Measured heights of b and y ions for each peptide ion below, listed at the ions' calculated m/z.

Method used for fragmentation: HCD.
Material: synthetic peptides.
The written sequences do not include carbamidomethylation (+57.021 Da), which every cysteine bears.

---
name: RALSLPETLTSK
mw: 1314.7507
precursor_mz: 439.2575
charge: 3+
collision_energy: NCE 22
peakList:
- [388.213, 100, "y7^2"]
- [541.346, 50, "b5"]
- [428.262, 30, "b4"]
- [775.420, 20, "y7"]
- [549.324, 10, "y5"]
- [678.367, 7, "y6"]
- [335.193, 3, "y3"]
- [319.703, 2, "b6^2"]
- [448.277, 2, "y4"]
- [147.113, 1, "y1"]
- [341.230, 1, "b3"]
- [444.755, 1, "y8^2"]
- [767.441, 1, "b7"]

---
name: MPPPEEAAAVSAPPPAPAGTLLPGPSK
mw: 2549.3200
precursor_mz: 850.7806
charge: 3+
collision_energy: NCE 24
peakList:
- [700.401, 100, "y15^2"]
- [1151.540, 20, "b12"]
- [651.874, 11, "y14^2"]
- [1302.742, 11, "y14"]
- [1399.794, 9, "y15"]
- [1205.689, 7, "y13"]
- [519.303, 6, "y11^2"]
- [1037.599, 6, "y11"]
- [485.272, 5, "y5"]
- [894.403, 5, "b9"]
- [993.471, 4, "b10"]
- [1080.503, 3, "b11"]
- [603.348, 2, "y13^2"]
- [735.919, 2, "y16^2"]
- [823.365, 2, "b8"]
- [869.509, 1, "y9"]

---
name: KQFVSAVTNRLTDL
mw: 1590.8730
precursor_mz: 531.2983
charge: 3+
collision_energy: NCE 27
peakList:
- [832.452, 100, "y7"]
- [661.367, 91, "b6"]
- [731.405, 87, "y6"]
- [730.896, 85, "b13^2"]
- [673.383, 39, "b12^2"]
- [247.129, 37, "y2"]
- [132.102, 34, "y1"]
- [760.435, 26, "b7"]
- [622.859, 23, "b11^2"]
- [566.317, 17, "b10^2"]
- [416.730, 12, "y7^2"]
- [732.396, 11, "y13^2"]
- [503.298, 10, "b4"]
- [931.521, 9, "y8"]
- [431.245, 8, "b8^2"]
- [590.330, 8, "b5"]
- [348.177, 7, "y3"]
- [617.362, 7, "y5"]
- [404.229, 5, "b3"]
- [466.264, 4, "y8^2"]
- [257.161, 3, "b2"]
- [461.261, 3, "y4"]
- [1089.590, 3, "y10"]
- [295.668, 2, "b5^2"]
- [331.187, 2, "b6^2"]
- [380.721, 2, "b7^2"]
- [1002.558, 2, "y9"]